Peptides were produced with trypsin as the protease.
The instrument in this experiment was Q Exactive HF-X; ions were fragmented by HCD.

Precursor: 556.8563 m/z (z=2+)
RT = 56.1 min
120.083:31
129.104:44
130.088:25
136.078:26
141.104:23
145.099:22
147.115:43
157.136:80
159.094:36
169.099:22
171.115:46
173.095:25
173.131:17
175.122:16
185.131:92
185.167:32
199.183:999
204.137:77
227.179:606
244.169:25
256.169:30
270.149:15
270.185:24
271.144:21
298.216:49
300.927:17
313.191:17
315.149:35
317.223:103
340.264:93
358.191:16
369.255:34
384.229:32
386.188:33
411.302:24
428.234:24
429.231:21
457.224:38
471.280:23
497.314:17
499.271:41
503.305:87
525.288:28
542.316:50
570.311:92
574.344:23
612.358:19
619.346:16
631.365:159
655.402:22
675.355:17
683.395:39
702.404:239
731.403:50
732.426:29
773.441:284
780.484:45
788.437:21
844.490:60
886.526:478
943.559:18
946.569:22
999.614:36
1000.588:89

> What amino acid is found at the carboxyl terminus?
Lysine, i.e. K.

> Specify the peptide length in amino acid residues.
Length: 11 residues.

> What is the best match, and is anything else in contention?
IILAAGAWLGK
Match confidence: 0.90
Alternative assignments: n/a

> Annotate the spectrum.
y1-H2O 129.104
y1-NH3 130.088
y1 147.115
internal LA-CO 157.136
immonium W 159.094
internal LG 171.115
internal LA 185.131
a2 199.183
y2 204.137
b2 227.179
internal LAA 256.169
internal AAGA 271.144
internal ILA 298.216
internal LAAG 313.191
internal GAW 315.149
y3 317.223
b3 340.264
internal ILAA 369.255
internal AGAW 386.188
b4 411.302
internal GAWL 428.234
y4 503.305
y5 574.344
y6 631.365
y7 702.404
y8 773.441
y9 886.526
y10 999.614

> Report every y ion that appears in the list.
y1, y2, y3, y4, y5, y6, y7, y8, y9 and y10.